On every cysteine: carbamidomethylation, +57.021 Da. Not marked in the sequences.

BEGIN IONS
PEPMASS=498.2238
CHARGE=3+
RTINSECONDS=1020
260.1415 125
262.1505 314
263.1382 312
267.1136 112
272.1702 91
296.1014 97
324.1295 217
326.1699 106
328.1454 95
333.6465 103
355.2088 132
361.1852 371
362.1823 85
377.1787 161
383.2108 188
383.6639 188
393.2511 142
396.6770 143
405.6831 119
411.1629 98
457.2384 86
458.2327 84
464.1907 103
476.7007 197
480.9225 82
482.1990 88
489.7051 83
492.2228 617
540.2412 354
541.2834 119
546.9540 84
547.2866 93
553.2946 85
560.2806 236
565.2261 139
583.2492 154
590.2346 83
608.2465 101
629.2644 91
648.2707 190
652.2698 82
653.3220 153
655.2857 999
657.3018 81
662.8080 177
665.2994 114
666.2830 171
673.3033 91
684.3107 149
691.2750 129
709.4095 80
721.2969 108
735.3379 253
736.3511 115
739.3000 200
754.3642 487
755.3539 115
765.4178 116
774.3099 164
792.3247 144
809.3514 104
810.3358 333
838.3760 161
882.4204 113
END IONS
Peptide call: MKDGGYSVYMEGR, 0.99
PTMs: none | Calculated mass: 1491.6486 Da | Precursor mass error: +0.6 ppm | Bond coverage: 6 of 12 | Source protein: Lipoprotein (MXAN_7333, Q1CVX7) | Location: 137-149
Peak identities: 260.14 b2; 328.15 y5 2+; 361.19 y3; 492.22 y4; 608.25 y11-H2O 2+; 652.27 b6; 655.29 y5; 721.30 b7-H2O; 736.35 y6-H2O; 739.30 b7; 754.36 y6; 838.38 b8

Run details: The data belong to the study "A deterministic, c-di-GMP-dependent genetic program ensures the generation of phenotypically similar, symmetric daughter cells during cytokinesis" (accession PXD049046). Material from Myxococcus xanthus was analysed. Recorded for this sample: material: cells; treatment: biotin 100 µM and cephalexin 35 µg/ml; time: 4 h; medium: 1% CTT liquid medium; extract: streptavidin enrichment of biotinylated proteins, on-bead tryptic digest. Digestion was done with trypsin. Instrument: Orbitrap Exploris 480; fragmentation: HCD.